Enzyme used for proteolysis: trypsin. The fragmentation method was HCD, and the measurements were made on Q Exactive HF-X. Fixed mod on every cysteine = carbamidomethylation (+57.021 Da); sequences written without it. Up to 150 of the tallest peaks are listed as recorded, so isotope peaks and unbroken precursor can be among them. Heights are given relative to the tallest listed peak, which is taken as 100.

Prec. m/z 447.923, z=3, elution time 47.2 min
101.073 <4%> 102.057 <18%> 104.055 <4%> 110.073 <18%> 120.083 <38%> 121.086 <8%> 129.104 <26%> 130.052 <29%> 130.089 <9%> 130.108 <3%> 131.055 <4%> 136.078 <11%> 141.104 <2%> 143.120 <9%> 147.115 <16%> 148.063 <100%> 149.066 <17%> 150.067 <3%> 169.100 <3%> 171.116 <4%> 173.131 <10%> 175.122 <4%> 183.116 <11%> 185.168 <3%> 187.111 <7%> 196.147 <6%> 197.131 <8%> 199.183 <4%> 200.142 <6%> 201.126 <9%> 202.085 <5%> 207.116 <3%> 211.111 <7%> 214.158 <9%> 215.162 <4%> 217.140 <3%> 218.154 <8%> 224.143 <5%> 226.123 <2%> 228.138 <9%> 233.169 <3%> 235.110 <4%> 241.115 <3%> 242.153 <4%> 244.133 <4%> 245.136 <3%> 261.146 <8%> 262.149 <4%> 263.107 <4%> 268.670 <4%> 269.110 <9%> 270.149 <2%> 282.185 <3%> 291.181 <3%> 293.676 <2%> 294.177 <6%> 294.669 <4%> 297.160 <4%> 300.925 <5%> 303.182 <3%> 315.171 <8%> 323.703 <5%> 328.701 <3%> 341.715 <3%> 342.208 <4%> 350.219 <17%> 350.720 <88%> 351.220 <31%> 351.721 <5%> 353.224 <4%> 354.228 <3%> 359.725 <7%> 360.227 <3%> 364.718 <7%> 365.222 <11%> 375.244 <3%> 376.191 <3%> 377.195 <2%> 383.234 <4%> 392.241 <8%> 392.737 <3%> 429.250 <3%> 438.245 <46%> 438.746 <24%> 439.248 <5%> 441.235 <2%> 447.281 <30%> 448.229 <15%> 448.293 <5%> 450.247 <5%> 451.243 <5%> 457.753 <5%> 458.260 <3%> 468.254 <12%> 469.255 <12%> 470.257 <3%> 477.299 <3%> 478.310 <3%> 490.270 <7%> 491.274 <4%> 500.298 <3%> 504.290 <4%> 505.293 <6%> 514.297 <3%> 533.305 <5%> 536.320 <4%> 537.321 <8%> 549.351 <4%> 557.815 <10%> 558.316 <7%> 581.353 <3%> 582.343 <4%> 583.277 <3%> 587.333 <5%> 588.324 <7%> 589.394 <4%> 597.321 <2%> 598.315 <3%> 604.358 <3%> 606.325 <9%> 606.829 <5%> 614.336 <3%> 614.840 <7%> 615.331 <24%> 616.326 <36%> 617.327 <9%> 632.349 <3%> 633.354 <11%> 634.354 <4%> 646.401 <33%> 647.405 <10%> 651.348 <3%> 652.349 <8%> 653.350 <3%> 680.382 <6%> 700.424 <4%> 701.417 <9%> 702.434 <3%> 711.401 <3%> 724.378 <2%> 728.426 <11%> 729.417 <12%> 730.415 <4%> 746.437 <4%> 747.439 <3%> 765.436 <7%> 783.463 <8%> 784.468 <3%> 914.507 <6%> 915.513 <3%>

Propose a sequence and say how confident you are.
LNSLMHPAIFAK (confidence 99%)

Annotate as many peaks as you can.
147.115 = y1; 218.154 = y2; 365.222 = y3; 183.116 = y3++; 478.310 = y4; 549.351 = y5; 646.401 = y6; 323.703 = y6++; 783.463 = y7; 392.241 = y7++; 914.507 = y8; 457.753 = y8++; 514.297 = y9++; 557.815 = y10++; 614.840 = y11++; 228.138 = b2; 315.171 = b3; 129.104 = y1-H2O; 130.089 = y1-NH3; 201.126 = y2-NH3; 606.325 = y11-NH3++; 211.111 = b2-NH3; 297.160 = b3-H2O; 200.142 = a2; 282.185 = internal PAI; 500.298 = internal PAIFA; 104.055 = immonium M; 110.073 = immonium H; 120.083 = immonium F; 121.086 = immonium F M+1; 130.108 = y1-H2O M+1; 558.316 = y10++ M+1; 606.829 = y11-NH3++ M+1; 647.405 = y6 M+1; 784.468 = y7 M+1; 915.513 = y8 M+1

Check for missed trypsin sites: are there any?
No missed cleavages.

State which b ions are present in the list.
b2 and b3.

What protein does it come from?
Dephospho-CoA kinase (coaE, A0A1D2K8R8, Brochothrix thermosphacta), residues 83 to 94.